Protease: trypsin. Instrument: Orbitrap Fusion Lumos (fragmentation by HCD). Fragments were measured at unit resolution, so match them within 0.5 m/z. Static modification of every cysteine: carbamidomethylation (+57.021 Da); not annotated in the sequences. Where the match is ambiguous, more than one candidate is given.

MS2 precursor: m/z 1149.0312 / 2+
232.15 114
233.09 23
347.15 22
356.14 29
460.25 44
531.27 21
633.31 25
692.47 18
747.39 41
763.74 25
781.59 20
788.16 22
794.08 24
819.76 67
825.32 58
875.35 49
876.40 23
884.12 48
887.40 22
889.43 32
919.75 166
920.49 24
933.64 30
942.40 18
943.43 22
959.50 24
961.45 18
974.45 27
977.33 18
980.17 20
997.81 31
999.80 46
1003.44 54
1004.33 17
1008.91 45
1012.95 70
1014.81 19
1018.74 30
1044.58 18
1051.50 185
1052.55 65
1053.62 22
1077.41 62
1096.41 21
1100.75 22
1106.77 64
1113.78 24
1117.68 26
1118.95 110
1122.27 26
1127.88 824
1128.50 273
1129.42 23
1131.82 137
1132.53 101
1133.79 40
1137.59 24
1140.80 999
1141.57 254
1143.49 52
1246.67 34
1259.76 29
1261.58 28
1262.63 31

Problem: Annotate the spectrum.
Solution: 232.15 = y2+, 347.15 = y3+, 531.27 = b5+, 747.39 = y7+, 875.35 = y8+, 876.40 = y8+ M+1, 884.12 = y15++, 889.43 = b8+, 919.75 = y16++ or b16++, 1132.53 = y10+, 1261.58 = y11+

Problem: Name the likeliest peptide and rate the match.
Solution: {"(+43.01)-TEADAEKTFEEKQGTEIDGR": "probable, 85%"}

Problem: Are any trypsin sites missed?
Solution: missed=2; after K7 and K12.